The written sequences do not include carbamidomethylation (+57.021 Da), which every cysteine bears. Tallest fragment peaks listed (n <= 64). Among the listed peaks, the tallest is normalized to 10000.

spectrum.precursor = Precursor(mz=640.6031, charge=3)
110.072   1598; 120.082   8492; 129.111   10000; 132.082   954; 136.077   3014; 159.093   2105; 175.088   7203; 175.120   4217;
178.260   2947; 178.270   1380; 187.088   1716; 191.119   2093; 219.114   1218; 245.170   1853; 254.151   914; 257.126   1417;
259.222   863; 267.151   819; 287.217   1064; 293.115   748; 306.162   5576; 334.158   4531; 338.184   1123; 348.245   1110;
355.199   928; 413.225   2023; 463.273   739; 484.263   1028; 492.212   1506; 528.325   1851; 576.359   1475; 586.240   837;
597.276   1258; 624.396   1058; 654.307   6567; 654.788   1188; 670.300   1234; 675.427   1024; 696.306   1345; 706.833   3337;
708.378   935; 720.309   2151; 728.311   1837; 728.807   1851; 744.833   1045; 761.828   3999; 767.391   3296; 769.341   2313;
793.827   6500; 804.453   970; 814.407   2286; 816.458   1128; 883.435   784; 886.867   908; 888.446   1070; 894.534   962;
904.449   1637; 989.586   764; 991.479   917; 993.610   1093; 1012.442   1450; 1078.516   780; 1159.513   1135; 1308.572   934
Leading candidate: FWMM(ox)DDSSHIGMQYR
Assignment confidence: 55%
Alternatives: FWM(ox)MDDSSHIGMQYR (40%)
Peak assignments for the leading candidate:
  175.120 y1
  338.184 y2
  654.307 y5
  767.391 y6
  904.449 y7
  991.479 y8
  1078.516 y9
  1308.572 y11
  654.788 y11++
  728.311 y12++
  793.827 y13++
  886.867 y14++
  334.158 b2
  696.306 y12-CH4SO++
  761.828 y13-CH4SO++
  306.162 a2
  110.072 imm H
  120.082 imm F
  136.077 imm Y
  159.093 imm W
  728.807 y12++ iso1

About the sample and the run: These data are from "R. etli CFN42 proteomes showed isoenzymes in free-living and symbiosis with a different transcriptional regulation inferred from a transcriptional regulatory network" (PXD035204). Sample organism: Rhizobium etli CFN 42. The sample: strain: CFN42; material: bacteroids from root nodules; setting: symbiosis with Phaseolus vulgaris; time: 18 days post-inoculation. The protease here was trypsin. Peptides were fragmented with HCD and the spectra were recorded on LTQ.